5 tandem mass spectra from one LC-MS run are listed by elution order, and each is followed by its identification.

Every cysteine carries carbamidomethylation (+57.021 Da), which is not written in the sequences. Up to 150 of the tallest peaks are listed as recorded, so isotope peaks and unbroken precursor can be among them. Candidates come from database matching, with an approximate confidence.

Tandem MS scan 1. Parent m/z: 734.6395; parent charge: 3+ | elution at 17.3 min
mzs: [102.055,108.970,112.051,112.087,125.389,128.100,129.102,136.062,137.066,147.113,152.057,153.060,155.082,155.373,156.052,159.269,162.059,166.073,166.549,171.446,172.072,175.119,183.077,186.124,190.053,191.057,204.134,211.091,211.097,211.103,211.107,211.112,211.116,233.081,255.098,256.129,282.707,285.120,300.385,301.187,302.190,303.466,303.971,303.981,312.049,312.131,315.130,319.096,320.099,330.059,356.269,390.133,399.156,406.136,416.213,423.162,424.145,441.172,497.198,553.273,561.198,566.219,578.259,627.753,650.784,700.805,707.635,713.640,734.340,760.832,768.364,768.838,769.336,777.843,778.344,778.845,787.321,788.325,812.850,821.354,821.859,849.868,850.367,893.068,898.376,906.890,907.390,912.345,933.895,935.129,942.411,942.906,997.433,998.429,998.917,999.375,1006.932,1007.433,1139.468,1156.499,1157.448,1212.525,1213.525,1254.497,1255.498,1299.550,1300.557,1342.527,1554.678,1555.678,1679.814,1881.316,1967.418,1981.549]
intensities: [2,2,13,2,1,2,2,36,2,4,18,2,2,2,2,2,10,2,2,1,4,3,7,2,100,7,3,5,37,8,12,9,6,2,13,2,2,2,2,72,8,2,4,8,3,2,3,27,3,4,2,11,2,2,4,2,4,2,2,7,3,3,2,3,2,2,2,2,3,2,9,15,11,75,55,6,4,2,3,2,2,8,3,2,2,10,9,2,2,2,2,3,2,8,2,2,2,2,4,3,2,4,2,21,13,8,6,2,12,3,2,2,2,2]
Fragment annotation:
- E immonium, 102.055
- y1-H2O, 129.102
- y1, 147.113
- PG internal, 155.082
- a1, 162.059
- NG internal, 172.072
- y2-H2O, 186.124
- b1, 190.053
- b1+i, 191.057
- y2, 204.134
- b2-CH4SO, 255.098
- PGT internal, 256.129
- y3, 301.187
- y3+i, 302.190
- EAN internal, 315.130
- b2, 319.096
- b2+i, 320.099
- b3, 390.133
- y4, 416.213
- b5-CH4SO, 497.198
- y5, 553.273
- b5, 561.198
- y11²⁺, 578.259
- y14²⁺, 700.805
- y7, 768.364
- y16-H2O²⁺, 768.838
- y16-H2O²⁺+i, 769.336
- y16²⁺, 777.843
- y16²⁺+i, 778.344
- y16²⁺+2i, 778.845
- y17-NH3²⁺, 812.850
- y17²⁺, 821.354
- y17²⁺+i, 821.859
- y18²⁺, 849.868
- y18²⁺+i, 850.367
- y19-NH3²⁺, 898.376
- y19²⁺, 906.890
- y19²⁺+i, 907.390
- y20-NH3²⁺, 933.895
- y20²⁺, 942.411
- y20²⁺+i, 942.906
- y9, 997.433
- y21²⁺, 1006.932
- y21²⁺+i, 1007.433
- y12, 1212.525
- y12+i, 1213.525
- y13, 1299.550
- y13+i, 1300.557
- y16, 1554.678
- y16+i, 1555.678
Likeliest peptide: [+42.0106]-M[+15.9949]EANGSPGTSGSANDSQHDPGK (almost certain)

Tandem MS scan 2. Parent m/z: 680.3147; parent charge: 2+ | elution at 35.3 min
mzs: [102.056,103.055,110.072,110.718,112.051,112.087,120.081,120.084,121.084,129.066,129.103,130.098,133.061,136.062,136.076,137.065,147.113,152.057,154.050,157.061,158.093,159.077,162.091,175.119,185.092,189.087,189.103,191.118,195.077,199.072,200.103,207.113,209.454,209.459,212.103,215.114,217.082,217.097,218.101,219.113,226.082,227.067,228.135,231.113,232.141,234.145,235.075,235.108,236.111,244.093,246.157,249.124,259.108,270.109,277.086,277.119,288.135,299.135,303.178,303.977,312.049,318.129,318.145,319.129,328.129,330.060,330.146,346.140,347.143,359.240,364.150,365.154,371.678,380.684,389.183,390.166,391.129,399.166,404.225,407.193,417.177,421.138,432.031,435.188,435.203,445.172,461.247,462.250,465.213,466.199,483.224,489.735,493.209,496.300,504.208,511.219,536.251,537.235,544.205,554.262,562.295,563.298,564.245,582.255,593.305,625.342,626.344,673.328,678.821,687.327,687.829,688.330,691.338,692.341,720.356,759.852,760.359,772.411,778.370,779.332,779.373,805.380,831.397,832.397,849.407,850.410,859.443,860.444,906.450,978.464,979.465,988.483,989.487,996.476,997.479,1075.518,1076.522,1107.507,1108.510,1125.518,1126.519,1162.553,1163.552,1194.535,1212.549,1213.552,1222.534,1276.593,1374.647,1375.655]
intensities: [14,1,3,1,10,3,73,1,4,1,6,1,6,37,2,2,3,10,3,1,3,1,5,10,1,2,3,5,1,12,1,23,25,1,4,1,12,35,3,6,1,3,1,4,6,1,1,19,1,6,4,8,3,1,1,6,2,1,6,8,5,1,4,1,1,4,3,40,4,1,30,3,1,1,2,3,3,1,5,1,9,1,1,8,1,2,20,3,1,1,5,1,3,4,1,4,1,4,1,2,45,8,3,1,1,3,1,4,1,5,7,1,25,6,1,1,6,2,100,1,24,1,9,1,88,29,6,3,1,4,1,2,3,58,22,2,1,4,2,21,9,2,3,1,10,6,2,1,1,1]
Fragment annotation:
- E immonium, 102.056
- R-NH3 immonium, 112.087
- F immonium, 120.081
- F immonium+i, 121.084
- AG internal, 129.066
- y1-NH3, 158.093
- AS internal, 159.077
- y1, 175.119
- SE-CO internal, 189.087
- FA-CO internal, 191.118
- SE-H2O internal, 199.072
- a2, 207.113
- y2-NH3, 215.114
- SE internal, 217.082
- b2-H2O, 217.097
- b2-H2O+i, 218.101
- FA internal, 219.113
- y2, 232.141
- b2, 235.108
- b2+i, 236.111
- EF-CO internal, 249.124
- EF-H2O internal, 259.108
- EF internal, 277.119
- y3, 303.178
- SET internal, 318.129
- b3-H2O, 346.140
- b3-H2O+i, 347.143
- b3, 364.150
- b3+i, 365.154
- y8-H2O²⁺, 380.684
- y4, 404.225
- SEFA internal, 435.188
- y5, 461.247
- y5+i, 462.250
- a4, 483.224
- y10-H2O²⁺, 489.735
- b4-H2O, 493.209
- b4, 511.219
- y11-H2O²⁺, 554.262
- y6, 562.295
- y6+i, 563.298
- b5-H2O, 564.245
- b5, 582.255
- y7-H2O, 673.328
- y7, 691.338
- y7+i, 692.341
- y8-H2O, 760.359
- y8, 778.370
- y8+i, 779.373
- y9-H2O, 831.397
- y9-H2O+i, 832.397
- y9, 849.407
- y9+i, 850.410
- y10-H2O, 978.464
- y10-H2O+i, 979.465
- y10, 996.476
- y10+i, 997.479
- y11-H2O, 1107.507
- y11-H2O+i, 1108.510
- y11, 1125.518
- y11+i, 1126.519
- y12-H2O, 1194.535
- y12, 1212.549
- y12+i, 1213.552
Likeliest peptide: FSEFASETGTAGR (almost certain)

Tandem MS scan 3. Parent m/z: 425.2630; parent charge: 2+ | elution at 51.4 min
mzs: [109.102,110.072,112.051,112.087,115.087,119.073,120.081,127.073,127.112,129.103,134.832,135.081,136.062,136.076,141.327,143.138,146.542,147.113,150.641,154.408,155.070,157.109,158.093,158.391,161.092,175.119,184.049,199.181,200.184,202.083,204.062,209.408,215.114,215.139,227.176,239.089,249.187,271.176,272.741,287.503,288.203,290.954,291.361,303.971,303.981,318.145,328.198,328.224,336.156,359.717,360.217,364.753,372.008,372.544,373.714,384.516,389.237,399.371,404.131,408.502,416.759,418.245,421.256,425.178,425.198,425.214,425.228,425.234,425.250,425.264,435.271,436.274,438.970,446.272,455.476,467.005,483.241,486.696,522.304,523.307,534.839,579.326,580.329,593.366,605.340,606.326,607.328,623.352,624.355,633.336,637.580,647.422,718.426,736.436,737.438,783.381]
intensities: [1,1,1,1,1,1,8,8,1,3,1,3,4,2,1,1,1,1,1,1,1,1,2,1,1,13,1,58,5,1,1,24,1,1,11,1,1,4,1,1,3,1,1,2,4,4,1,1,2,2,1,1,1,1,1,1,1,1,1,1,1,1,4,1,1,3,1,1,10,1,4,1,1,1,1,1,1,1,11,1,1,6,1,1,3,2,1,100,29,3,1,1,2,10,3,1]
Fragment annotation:
- R-NH3 immonium, 112.087
- F immonium, 120.081
- y1-H2O, 157.109
- y1-NH3, 158.093
- y1, 175.119
- a2, 199.181
- a2+i, 200.184
- IT internal, 215.139
- b2, 227.176
- y2-NH3, 271.176
- y2, 288.203
- TSF-H2O internal, 318.145
- b3, 328.224
- TSF internal, 336.156
- y6-H2O²⁺, 359.717
- y6-H2O²⁺+i, 360.217
- y3-NH3, 418.245
- precursor²⁺, 425.264
- y3, 435.271
- y3+i, 436.274
- y4, 522.304
- y4+i, 523.307
- y5-H2O, 605.340
- y5-NH3, 606.326
- y5-NH3+i, 607.328
- y5, 623.352
- y5+i, 624.355
- y6-H2O, 718.426
- y6, 736.436
- y6+i, 737.438
Likeliest peptide: LITSFIR (almost certain)

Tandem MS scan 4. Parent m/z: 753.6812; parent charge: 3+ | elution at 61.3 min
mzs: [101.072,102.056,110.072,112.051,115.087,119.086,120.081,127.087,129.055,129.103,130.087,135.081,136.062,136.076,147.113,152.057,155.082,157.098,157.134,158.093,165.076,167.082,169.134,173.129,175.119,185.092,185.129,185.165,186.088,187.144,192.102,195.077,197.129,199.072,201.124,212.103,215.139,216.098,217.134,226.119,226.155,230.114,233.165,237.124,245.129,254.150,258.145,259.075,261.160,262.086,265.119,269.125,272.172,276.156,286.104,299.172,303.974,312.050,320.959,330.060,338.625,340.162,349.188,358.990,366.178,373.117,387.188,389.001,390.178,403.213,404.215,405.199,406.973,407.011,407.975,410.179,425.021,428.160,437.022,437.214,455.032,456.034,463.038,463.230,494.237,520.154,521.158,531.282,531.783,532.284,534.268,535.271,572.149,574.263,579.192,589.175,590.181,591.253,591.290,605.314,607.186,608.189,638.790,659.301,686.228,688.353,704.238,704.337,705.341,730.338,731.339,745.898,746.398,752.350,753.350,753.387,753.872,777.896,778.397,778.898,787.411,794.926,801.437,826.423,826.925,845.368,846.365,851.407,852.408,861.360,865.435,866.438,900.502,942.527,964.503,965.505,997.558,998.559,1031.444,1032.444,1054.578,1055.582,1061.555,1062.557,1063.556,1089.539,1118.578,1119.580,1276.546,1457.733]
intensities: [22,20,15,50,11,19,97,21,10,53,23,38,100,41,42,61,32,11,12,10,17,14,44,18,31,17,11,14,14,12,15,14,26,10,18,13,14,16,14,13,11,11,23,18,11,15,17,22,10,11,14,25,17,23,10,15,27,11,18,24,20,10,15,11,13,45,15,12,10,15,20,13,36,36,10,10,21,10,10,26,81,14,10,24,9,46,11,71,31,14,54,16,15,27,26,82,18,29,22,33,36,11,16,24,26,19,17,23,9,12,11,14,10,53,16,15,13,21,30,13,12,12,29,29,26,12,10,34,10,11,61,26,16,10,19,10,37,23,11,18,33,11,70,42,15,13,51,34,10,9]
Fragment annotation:
- a1, 101.072
- E immonium, 102.056
- y1-H2O, 129.103
- y1-NH3, 130.087
- y1, 147.113
- b2-CH4SO, 212.103
- AGP internal, 226.119
- GPV internal, 254.150
- y2-H2O, 258.145
- b2-NH3, 259.075
- PGN internal, 269.125
- y2, 276.156
- PGNA internal, 340.162
- PPPG internal, 349.188
- PPGN internal, 366.178
- b3-NH3, 373.117
- y3-H2O, 387.188
- y3, 405.199
- PPGNA internal, 437.214
- PPPGN internal, 463.230
- PPGNAG internal, 494.237
- y9²⁺, 531.282
- y9²⁺+i, 531.783
- y9²⁺+2i, 532.284
- PPPGNA internal, 534.268
- PPPGNA internal+i, 535.271
- y5, 605.314
- y6-CH4SO, 688.353
- y15-CH4SO²⁺, 745.898
- y15-CH4SO²⁺+i, 746.398
- y15²⁺, 777.896
- y15²⁺+i, 778.397
- y15²⁺+2i, 778.898
- y7-CH4SO, 801.437
- y16²⁺, 826.423
- y16²⁺+i, 826.925
- y7, 865.435
- y7+i, 866.438
- y8-CH4SO, 900.502
- y8, 964.503
- y8+i, 965.505
- y9-CH4SO, 997.558
- y9-CH4SO+i, 998.559
- y10-CH4SO, 1054.578
- y10-CH4SO+i, 1055.582
- y9, 1061.555
- y9+i, 1062.557
- y9+2i, 1063.556
- y10, 1118.578
- y10+i, 1119.580
- y14, 1457.733
Likeliest peptide: QM[+15.9949]NMSPPPGNAGPVIM[+15.9949]SLEEK (highly likely)

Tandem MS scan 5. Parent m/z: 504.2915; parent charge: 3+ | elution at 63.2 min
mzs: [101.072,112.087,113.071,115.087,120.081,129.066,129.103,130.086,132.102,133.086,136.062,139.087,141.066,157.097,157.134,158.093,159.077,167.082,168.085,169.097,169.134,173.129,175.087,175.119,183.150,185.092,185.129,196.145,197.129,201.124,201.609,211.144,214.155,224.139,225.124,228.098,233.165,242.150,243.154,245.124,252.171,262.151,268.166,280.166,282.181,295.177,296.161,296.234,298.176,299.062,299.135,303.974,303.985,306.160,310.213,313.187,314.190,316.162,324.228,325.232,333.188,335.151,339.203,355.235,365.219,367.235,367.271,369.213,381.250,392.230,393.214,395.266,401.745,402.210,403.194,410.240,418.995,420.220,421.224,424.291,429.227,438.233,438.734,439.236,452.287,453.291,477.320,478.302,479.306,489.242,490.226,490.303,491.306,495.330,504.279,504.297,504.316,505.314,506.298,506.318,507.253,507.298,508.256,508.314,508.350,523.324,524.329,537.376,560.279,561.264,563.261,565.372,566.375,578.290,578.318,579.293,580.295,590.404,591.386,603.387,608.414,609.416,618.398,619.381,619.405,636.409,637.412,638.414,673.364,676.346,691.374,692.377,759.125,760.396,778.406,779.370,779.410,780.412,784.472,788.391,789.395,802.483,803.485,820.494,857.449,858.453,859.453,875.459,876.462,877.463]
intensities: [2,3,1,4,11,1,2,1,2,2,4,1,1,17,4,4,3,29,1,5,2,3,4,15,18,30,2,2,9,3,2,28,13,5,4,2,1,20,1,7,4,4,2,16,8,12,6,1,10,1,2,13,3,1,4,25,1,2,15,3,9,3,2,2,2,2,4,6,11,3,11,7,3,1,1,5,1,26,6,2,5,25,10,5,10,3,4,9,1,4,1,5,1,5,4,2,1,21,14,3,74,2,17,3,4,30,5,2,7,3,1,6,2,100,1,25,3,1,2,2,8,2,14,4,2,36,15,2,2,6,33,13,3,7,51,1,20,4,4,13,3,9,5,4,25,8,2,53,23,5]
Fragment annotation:
- a1, 101.072
- R-NH3 immonium, 112.087
- AS-H2O internal, 141.066
- PS-CO internal, 157.097
- LA-CO internal, 157.134
- y1-NH3, 158.093
- AS internal, 159.077
- PS-H2O internal, 167.082
- PS-H2O internal+i, 168.085
- AP internal, 169.097
- SL-CO internal, 173.129
- y1, 175.119
- PL-CO internal, 183.150
- PS internal, 185.092
- LA internal, 185.129
- SL internal, 201.124
- y4-H2O²⁺, 201.609
- PL internal, 211.144
- a2, 214.155
- b2-H2O, 224.139
- b2-NH3, 225.124
- b2, 242.150
- b2+i, 243.154
- y2-NH3, 245.124
- y2, 262.151
- LPS-H2O internal, 280.166
- LAP internal, 282.181
- b3-H2O, 295.177
- b3-NH3, 296.161
- LPS internal, 298.176
- b3, 313.187
- b3+i, 314.190
- y3-NH3, 316.162
- PLL internal, 324.228
- PLL internal+i, 325.232
- y3, 333.188
- PSLA internal, 369.213
- b4-H2O, 392.230
- b4-NH3, 393.214
- LAPL internal, 395.266
- y4-H2O, 402.210
- y4-NH3, 403.194
- b4, 410.240
- y4, 420.220
- y4+i, 421.224
- y9-H2O²⁺, 429.227
- y9²⁺, 438.233
- y9²⁺+i, 438.734
- y9²⁺+2i, 439.236
- y5-H2O, 489.242
- y5-NH3, 490.226
- a5, 495.330
- b5-NH3, 506.298
- y5, 507.253
- b5-NH3+i, 507.298
- y5+i, 508.256
- PLLPS internal, 508.314
- b5, 523.324
- b5+i, 524.329
- y6-H2O, 560.279
- y6-NH3, 561.264
- y6, 578.290
- y6+i, 579.293
- y6+2i, 580.295
- a6, 608.414
- a6+i, 609.416
- b6-H2O, 618.398
- b6-NH3, 619.381
- b6-H2O+i, 619.405
- b6, 636.409
- b6+i, 637.412
- b6+2i, 638.414
- y7-H2O, 673.364
- y7, 691.374
- y7+i, 692.377
- y8-H2O, 760.396
- y8, 778.406
- y8+i, 779.410
- y8+2i, 780.412
- b8-H2O, 802.483
- b8-H2O+i, 803.485
- b8, 820.494
- y9-H2O, 857.449
- y9-H2O+i, 858.453
- y9-H2O+2i, 859.453
- y9, 875.459
- y9+i, 876.462
- y9+2i, 877.463
Likeliest peptide: QLAPLLPSLASSASR (almost certain)

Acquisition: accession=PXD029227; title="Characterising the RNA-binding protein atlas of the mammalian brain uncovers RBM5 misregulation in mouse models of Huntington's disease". The sample was taken from Mus musculus. The sample: material: brain hemisphere dissociated cells; genotype: wild type (R6/2 littermate); treatment: UV cross-linked (254 nm); extract: oligo(dT) pull-down of RNA-bound peptides; method: Q Exactive HF, C18 nanoLC, DDA. The peptides come from proteins digested with trypsin. Precursor fragmentation: HCD.